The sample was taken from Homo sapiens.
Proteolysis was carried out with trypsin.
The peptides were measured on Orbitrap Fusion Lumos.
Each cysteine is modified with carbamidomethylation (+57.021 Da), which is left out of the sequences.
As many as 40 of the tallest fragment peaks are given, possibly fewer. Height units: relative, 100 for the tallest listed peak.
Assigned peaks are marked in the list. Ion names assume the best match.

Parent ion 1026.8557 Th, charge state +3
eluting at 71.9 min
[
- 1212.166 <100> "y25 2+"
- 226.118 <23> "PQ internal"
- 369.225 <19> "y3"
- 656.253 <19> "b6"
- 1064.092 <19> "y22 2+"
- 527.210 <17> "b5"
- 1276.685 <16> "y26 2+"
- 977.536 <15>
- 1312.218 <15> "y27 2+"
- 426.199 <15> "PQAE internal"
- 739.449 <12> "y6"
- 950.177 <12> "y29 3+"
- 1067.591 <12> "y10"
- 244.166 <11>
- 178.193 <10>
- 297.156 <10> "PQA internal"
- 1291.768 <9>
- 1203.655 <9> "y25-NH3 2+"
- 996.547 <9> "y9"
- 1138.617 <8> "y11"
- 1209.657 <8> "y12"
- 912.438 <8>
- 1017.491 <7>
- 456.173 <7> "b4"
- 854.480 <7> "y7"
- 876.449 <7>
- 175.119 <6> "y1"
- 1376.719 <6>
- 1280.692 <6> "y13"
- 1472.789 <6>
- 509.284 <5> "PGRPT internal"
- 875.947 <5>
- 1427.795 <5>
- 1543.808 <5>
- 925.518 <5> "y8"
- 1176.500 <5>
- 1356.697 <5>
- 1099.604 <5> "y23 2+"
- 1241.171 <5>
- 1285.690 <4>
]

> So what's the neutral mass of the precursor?
3077.545 Da; that is (m/z − 1.00728) times 3.

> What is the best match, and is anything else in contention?
DDPQAEPQAPGRPTAPGLAAAAAADKLEPPR (99%)